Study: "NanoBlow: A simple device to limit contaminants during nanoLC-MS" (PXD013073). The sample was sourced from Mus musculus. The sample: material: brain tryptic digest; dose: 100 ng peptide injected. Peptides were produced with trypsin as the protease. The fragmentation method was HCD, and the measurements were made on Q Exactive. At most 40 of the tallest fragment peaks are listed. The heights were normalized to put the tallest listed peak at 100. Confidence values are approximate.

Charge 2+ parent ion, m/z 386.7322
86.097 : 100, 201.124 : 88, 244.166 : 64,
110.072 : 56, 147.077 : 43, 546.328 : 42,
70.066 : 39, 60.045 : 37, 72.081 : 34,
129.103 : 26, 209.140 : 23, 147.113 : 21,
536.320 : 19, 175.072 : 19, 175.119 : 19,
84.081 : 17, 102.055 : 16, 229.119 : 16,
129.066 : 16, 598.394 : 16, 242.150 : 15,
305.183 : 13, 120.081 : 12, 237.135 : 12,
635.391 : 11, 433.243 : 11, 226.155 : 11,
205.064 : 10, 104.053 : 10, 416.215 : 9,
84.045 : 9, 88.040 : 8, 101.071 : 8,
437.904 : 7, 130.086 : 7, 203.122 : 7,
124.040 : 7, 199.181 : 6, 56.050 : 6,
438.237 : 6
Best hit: SSGALLPK
Estimated probability: 98%
Modified residues: none
Molecular formula: C34H61N9O11
Monoisotopic mass: 771.4491 Da
Mass error: +1.0 ppm
Matched intensity: 47%
Backbone bonds with an ion: 4 of 7
Source protein: Cytochrome c oxidase subunit 6C (Cox6c, Q9CPQ1)
Residues: 2-9
Taxon: Mus musculus
Residues the ladder does not order: G3-L5
Explained peaks: 60.045: a1 | 70.066: immonium P | 84.081: immonium K-NH3 | 86.097: immonium L/I | 129.103: y1-H2O | 130.086: y1-NH3 | 147.077: a2 | 147.113: y1 | 175.072: b2 | 226.155: y2-H2O | 242.150: GAL internal | 244.166: y2 | 416.215: b5 | 598.394: y6